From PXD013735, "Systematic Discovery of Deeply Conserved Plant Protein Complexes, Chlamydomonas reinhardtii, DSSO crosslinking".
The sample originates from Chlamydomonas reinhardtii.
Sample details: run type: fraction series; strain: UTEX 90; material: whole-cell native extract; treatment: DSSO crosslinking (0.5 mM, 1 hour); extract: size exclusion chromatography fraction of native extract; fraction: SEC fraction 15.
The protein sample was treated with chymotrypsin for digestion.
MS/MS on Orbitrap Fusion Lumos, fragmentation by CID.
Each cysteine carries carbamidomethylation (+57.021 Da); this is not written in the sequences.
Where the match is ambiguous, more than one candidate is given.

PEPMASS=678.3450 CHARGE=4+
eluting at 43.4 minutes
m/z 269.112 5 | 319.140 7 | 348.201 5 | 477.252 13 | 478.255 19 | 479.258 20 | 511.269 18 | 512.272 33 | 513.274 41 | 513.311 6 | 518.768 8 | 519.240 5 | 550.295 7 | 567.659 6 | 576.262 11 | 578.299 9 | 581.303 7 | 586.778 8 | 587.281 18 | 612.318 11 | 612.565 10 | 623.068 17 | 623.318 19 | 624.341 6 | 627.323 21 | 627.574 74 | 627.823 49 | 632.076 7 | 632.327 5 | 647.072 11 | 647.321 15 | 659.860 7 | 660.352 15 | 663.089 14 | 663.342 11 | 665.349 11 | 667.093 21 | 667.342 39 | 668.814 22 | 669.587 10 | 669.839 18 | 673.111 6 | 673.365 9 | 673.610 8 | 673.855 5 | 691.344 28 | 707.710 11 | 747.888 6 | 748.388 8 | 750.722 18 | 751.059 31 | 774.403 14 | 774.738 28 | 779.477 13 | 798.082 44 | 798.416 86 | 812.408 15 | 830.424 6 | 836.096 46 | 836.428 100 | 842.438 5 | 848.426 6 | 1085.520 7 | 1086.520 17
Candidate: RQAERSAAPSTPELEAKRAAEAANW - highly likely
Formula: C114H184N38O39 | Calculated mass: 2709.3583 Da | Precursor mass error: -2.7 ppm | Share of listed intensity explained: 41% | Bond coverage: 10 of 24 | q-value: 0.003 | Taxon: Chlamydomonas reinhardtii | Stretches of unproven order: R1-T11, P12-E13, A16-R18
Annotation:
- y2, 319.14
- y12++, 665.35
- b11++, 578.30
- b13++, 691.34
- b14++, 747.89
- b15++, 812.41
- b18+++, 660.35
- b20+++, 707.71
- b21+++, 750.72
- b22+++, 774.40
- b23+++, 798.08
- b24+++, 836.10
- b10-H2O++, 518.77
- b14++ M+1, 748.39
- b21+++ M+1, 751.06
- b22+++ M+1, 774.74
- b23+++ M+1, 798.42
- b24+++ M+1, 836.43